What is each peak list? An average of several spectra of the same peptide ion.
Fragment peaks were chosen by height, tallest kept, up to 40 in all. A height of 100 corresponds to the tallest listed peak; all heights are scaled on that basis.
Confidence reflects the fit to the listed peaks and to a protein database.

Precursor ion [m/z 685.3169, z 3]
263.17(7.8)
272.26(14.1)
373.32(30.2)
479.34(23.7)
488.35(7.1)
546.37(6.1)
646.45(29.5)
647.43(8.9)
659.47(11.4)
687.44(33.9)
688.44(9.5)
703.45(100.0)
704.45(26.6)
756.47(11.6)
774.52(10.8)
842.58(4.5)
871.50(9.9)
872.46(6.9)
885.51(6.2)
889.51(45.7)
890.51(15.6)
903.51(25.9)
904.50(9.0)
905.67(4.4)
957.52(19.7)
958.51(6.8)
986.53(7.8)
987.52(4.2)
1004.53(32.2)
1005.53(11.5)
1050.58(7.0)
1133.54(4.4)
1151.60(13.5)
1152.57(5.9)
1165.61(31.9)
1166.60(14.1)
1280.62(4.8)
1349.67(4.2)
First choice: AHPGGPAVSEFDWGTGDTPR
Certainty: very strong
PTMs: none
Identified fragments: y2 272.26; y3 373.32; y4 488.35; y6 646.45; y6 iso1 647.43; a8 659.47; b8 687.44; b8 iso1 688.44; y7 703.45; y7 iso1 704.45; b9-H2O 756.47; b9 774.52; y8-H2O 871.50; b10-H2O 885.51; y8 889.51; y8 iso1 890.51; b10 903.51; b10 iso1 904.50; y9-H2O 986.53; y9 1004.53; y9 iso1 1005.53; b11 1050.58; y10-H2O 1133.54; y10 1151.60; y10 iso1 1152.57; b12 1165.61; b12 iso1 1166.60; y11 1280.62; y12-H2O 1349.67

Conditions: Material from Zea mays was analysed. Fragmentation was carried out by HCD. Fragment m/z values are accurate only to about 0.5.